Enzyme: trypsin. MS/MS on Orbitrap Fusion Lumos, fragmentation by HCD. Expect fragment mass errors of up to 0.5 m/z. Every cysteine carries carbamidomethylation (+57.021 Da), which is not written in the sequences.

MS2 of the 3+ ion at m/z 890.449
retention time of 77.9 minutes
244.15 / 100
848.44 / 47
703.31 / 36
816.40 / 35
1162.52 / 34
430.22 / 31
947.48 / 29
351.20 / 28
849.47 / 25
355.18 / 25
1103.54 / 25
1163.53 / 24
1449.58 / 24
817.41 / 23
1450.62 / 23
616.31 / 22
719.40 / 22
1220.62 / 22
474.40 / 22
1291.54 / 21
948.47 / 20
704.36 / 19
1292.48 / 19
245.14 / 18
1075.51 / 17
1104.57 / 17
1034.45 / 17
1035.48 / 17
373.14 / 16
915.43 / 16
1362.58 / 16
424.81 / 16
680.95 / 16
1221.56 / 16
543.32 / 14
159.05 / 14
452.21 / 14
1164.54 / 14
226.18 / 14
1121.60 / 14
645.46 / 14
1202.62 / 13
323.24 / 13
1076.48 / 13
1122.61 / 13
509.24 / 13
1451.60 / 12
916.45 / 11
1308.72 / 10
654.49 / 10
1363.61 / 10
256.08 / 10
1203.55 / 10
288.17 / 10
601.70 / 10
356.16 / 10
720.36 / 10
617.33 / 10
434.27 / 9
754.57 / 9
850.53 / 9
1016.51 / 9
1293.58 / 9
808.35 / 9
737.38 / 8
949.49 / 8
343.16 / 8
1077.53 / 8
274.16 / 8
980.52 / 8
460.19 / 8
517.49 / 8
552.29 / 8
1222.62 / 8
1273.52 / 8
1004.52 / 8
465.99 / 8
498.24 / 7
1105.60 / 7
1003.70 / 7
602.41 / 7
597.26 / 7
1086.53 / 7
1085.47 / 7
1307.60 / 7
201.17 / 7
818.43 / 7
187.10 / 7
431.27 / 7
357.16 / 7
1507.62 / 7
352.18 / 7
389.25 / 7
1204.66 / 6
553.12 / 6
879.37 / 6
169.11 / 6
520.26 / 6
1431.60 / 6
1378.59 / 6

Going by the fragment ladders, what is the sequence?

Converting the precursor at m/z 890.449 (3+) to neutral mass gives 2668.325 Da.

The y series is read from the C-terminus and starts from water plus a proton (19.018):
y2 244.15: +225.13 = a gap that may be K/Q + P (this step gives no order)
y3 373.14: +128.99 = E
y4 430.22: +57.08 = G
y5 616.31: +186.09 = W
y6 703.31: +87.00 = S
y7 816.40: +113.09 = L/I
y8 915.43: +99.03 = V
y9 1075.51: +160.08 = C(+57.02)
y10 1162.52: +87.01 = S
y11 1291.54: +129.02 = E
y12 1362.58: +71.04 = A
y13 1449.58: +87.00 = S
From the final y ion to the full peptide (MH+): 1219.75 = residues not identified by this step

b series read N-terminus first; origin at a proton (1.007):
b ion 351.20: +350.19 = residues not identified by this step
b ion 452.21: +101.01 = T
b ion 509.24: +57.03 = G
b ion 719.40: +210.16 = a gap that may be L/I + P (this step gives no order)
b ion 848.44: +129.04 = E
b ion 947.48: +99.04 = V
b ion 1034.45: +86.97 = S
b ion 1121.60: +87.15 = S
b ion 1220.62: +99.02 = V
b ion 1307.60: +86.98 = S
b ion 1378.59: +70.99 = A
b ion 1507.62: +129.03 = E

So far the sequence reads <350.19>TG<210.16>EVSSVSAESCVLSWGE<225.13>, with masses in place of the unread parts. Read L as L or I.

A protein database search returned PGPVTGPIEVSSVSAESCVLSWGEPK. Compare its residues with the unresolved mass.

PGPV weighs 350.195, for the gap of 350.19.
PI weighs 210.137, for the gap of 210.16.
PK weighs 225.148, for the gap of 225.13.
Calculated mass 2668.305 Da; observed 2668.325 Da.

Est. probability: 0.90
Marked peaks:
244.15 → y2
373.14 → y3
187.10 → y3²⁺
430.22 → y4
616.31 → y5
703.31 → y6
816.40 → y7
915.43 → y8
1075.51 → y9
1162.52 → y10
1291.54 → y11
1362.58 → y12
1449.58 → y13
351.20 → b4
452.21 → b5
509.24 → b6
719.40 → b8
848.44 → b9
947.48 → b10
1034.45 → b11
1121.60 → b12
1220.62 → b13
1307.60 → b14
654.49 → b14²⁺
1378.59 → b15
1507.62 → b16
754.57 → b16²⁺
226.18 → y2-H2O
355.18 → y3-H2O
1273.52 → y11-H2O
1431.60 → y13-H2O
434.27 → b5-H2O
1016.51 → b11-H2O
1103.54 → b12-H2O
1202.62 → b13-H2O
645.46 → b14-H2O²⁺
680.95 → b15-H2O²⁺
159.05 → Imm-W
431.27 → y4 M+1
617.33 → y5 M+1
704.36 → y6 M+1
720.36 → b8 M+1
817.41 → y7 M+1
849.47 → b9 M+1
916.45 → y8 M+1
948.47 → b10 M+1
1076.48 → y9 M+1
1104.57 → b12-H2O M+1
1163.53 → y10 M+1
1203.55 → b13-H2O M+1
1221.56 → b13 M+1
1292.48 → y11 M+1
1363.61 → y12 M+1
1450.62 → y13 M+1